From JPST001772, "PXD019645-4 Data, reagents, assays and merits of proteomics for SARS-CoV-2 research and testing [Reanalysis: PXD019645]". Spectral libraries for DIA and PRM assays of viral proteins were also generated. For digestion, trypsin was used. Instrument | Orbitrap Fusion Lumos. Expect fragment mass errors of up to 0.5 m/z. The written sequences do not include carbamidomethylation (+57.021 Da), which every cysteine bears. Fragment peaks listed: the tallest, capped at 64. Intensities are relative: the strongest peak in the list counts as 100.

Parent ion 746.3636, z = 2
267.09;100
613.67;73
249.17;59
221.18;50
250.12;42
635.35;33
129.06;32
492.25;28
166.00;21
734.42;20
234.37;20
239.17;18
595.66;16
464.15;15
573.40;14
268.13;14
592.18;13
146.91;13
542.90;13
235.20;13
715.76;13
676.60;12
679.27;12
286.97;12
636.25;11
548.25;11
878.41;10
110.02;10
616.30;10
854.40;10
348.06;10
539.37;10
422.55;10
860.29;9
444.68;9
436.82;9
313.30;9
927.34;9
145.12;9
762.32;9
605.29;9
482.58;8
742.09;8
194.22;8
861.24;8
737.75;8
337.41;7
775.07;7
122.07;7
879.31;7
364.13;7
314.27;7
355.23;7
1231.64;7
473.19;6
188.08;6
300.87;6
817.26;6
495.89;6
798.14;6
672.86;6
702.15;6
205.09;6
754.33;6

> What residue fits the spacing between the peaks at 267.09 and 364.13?
A difference of 97.04 is observed; it matches proline (P), residue mass 97.05.

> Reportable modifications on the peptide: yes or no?
None to report.

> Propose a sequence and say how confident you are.
EHPEQHVSTVNSK
Estimated probability: 99%

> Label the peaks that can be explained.
267.09 -> b2+, 613.67 -> y11++, 249.17 -> b2-H2O+, 635.35 -> y6+, 129.06 -> y1-H2O+, 734.42 -> y7+, 239.17 -> a2+, 636.25 -> y6+ 13C, 548.25 -> y5+, 110.02 -> imm(H), 854.40 -> y8-NH3+, 348.06 -> y3+, 927.34 -> b8-NH3+, 364.13 -> b3+, 672.86 -> y12-H2O++